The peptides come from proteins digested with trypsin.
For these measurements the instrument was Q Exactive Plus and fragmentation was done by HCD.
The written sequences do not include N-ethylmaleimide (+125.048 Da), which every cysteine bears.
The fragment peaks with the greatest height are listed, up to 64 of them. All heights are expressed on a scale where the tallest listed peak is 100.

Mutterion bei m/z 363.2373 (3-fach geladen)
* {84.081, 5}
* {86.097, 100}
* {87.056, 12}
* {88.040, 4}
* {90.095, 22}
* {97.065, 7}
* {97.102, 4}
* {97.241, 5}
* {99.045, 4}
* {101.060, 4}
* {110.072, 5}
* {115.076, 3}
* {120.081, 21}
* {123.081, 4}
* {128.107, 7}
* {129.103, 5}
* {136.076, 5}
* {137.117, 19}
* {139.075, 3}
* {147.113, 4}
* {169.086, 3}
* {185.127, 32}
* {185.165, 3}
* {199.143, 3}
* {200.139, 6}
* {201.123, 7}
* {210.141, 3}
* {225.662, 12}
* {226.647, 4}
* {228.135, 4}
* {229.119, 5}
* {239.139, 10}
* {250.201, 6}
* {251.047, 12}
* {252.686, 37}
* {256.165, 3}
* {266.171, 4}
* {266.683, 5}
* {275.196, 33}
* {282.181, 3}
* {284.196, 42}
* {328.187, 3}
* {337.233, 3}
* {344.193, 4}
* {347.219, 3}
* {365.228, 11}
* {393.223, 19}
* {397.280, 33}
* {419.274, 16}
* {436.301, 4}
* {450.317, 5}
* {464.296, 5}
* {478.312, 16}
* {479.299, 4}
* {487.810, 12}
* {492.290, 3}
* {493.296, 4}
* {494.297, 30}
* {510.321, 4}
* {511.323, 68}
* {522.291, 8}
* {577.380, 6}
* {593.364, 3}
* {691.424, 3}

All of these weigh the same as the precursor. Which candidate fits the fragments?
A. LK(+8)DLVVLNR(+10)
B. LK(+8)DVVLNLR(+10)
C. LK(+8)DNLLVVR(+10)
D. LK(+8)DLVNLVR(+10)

Which one? D, LK(+8)DLVNLVR(+10).

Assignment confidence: almost certain, 99%
Identified fragments:
86.10 → imm. L/I
87.06 → imm. N
88.04 → imm. D
185.13 → y1
199.14 → y3++
200.14 → internal-NL-CO
201.12 → internal-DL-CO
228.14 → internal-NL
229.12 → internal-DL
250.20 → b2
256.17 → y4++
284.20 → y2
328.19 → internal-DLV
337.23 → a3
347.22 → b3-H2O
365.23 → b3
397.28 → y3
450.32 → a4
464.30 → internal-K(+8)DLV
478.31 → b4
479.30 → y8-NH3++
487.81 → y8++
494.30 → y4-NH3
511.32 → y4
577.38 → b5
593.36 → y5-NH3
691.42 → b6